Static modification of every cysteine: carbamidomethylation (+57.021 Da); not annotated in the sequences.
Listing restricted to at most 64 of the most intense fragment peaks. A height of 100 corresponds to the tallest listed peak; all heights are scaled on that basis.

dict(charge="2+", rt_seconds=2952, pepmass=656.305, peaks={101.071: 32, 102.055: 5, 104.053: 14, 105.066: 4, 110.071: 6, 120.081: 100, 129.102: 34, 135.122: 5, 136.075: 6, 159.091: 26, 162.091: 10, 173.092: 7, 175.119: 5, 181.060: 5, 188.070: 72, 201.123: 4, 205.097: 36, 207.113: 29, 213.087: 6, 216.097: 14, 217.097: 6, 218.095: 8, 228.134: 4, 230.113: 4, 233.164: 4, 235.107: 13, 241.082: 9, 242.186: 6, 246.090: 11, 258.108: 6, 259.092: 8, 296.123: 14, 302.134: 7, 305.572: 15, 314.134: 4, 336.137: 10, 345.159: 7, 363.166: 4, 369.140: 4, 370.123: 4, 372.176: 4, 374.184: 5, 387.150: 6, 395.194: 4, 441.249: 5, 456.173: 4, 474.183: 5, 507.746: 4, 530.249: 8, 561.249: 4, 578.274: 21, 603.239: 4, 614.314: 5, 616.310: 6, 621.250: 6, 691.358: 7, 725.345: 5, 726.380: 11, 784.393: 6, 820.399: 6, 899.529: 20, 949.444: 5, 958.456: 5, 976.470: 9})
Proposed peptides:
- FSQEEIKNMW [0.99]
Elemental formula: C59H86N14O18S; Explained intensity: 61%; Backbone bonds with an ion: 7 of 9; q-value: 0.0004; Precursor neutral mass: 1310.595 Da; Peptide ends: one end was not made by the enzyme
Interpreted peaks:
imm(Q): 101.071
imm(E): 102.055
imm(M): 104.053
imm(F): 120.081
imm(W): 159.091
y1: 205.097
a2: 207.113
internal-SQ: 216.097
b2-18: 217.097
internal-NM-28: 218.095
internal-QE-28: 230.113
b2: 235.107
internal-EE-18: 241.082
internal-IK: 242.186
internal-NM: 246.090
internal-QE: 258.108
internal-EE: 259.092
y2: 336.137
b3-18: 345.159
b3: 363.166
internal-QEE-18: 369.140
internal-EEI: 372.176
internal-KNM: 374.184
internal-QEE: 387.150
internal-SQEE: 474.183
y8-18^2: 530.249
y4-17: 561.249
y4: 578.274
b5-18: 603.239
b5: 621.250
y5: 691.358
y6: 820.399
y7: 949.444
b8-18: 958.456
b8: 976.470

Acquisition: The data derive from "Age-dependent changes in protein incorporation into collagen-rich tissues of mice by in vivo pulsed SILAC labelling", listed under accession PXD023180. This one is from Mus musculus. Recorded for this sample: treatment: pulsed SILAC heavy lysine diet. Proteins were digested with trypsin. Precursor fragmentation: HCD.